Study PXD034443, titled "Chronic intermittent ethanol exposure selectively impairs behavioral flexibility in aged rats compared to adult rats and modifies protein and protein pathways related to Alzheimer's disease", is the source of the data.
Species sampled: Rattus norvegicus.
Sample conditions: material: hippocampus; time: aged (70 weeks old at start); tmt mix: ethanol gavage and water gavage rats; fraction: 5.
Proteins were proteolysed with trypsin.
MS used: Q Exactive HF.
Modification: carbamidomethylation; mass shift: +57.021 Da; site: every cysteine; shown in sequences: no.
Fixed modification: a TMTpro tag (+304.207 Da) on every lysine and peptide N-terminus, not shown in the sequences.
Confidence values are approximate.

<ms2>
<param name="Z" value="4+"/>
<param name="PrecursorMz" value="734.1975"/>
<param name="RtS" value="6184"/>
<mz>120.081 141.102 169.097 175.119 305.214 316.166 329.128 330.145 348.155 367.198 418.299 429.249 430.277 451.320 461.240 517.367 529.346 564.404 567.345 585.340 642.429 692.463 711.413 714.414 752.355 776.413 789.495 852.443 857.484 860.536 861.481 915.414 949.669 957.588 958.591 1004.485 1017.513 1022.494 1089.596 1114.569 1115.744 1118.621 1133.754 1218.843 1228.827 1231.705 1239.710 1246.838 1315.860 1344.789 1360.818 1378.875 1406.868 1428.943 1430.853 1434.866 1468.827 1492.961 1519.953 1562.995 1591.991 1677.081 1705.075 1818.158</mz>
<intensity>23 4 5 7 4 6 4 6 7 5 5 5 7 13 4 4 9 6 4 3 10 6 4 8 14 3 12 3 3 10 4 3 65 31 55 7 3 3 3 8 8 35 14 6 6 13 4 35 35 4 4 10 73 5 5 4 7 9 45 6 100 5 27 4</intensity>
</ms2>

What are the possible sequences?
LVKPSLCLALLCPAFLVGVVR - 99%

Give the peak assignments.
120.081 [imm(F)], 141.102 [internal PA-CO], 169.097 [internal PA], 175.119 [y1], 305.214 [whole tag], 316.166 [internal PAF], 329.128 [internal CPA], 418.299 [b1], 429.249 [internal PAFL], 430.277 [y4], 517.367 [b2], 529.346 [y5], 585.340 [internal PAFLVG], 642.429 [y6], 789.495 [y7], 860.536 [y8], 949.669 [b3], 957.588 [y9], 1115.744 [b5-H2O], 1133.754 [b5], 1218.843 [a6], 1228.827 [b6-H2O], 1246.838 [b6], 1378.875 [a7], 1406.868 [b7], 1519.953 [b8]
Looks chimeric with: YVFFLDPCNLDLINR (3+), giving 567.345 [b2], 714.414 [b3], 857.484 [y7], 861.481 [b4], 1017.513 [y8], 1089.596 [b6], 1114.569 [y9]